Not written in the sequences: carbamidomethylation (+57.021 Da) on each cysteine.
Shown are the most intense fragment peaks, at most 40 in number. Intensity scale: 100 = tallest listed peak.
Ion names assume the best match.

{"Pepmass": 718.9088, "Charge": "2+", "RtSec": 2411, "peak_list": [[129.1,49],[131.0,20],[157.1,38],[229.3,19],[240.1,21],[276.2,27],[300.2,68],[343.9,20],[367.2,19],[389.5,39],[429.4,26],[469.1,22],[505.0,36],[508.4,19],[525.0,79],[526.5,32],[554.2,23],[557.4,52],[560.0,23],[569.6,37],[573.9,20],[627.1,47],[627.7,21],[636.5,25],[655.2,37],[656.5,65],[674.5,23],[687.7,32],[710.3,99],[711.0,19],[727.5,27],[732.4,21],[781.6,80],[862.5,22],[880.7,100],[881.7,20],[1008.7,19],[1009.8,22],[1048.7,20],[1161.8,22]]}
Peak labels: [(276.2, "y2"), (389.5, "y3"), (526.5, "y4"), (781.6, "y7"), (880.7, "y8"), (1008.7, "y9"), (505.0, "y9++"), (569.6, "y10++"), (627.1, "y11++"), (300.2, "b3"), (429.4, "b4"), (557.4, "b5"), (656.5, "b6"), (727.5, "b7"), (1048.7, "b10"), (525.0, "b10++"), (1161.8, "b11"), (129.1, "y1-H2O"), (508.4, "y4-H2O"), (862.5, "y8-H2O"), (674.5, "y12-H2O++"), (157.1, "a2"), (710.3, "parent-H2O++"), (881.7, "y8 iso1")]
Assignment: ALDEKVAALHLEK, probability 0.99
Modifications: none | Precursor mass error: -0.3 ppm | Matched intensity: 74% | Bonds covered: 9 of 12 | Protein's organism: Methylorubrum extorquens | Residues the ladder does not order: A1-L2, A8-L9, E12-K13

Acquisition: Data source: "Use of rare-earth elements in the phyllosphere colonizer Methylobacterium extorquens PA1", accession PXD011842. The sample was obtained from Methylorubrum extorquens PA1. Experimental condition: strain: PA1; material: bacterial cells. Enzyme: trypsin. Recorded with HCD fragmentation (instrument: Orbitrap Fusion). MS2 resolution: low (0.5 m/z tolerance).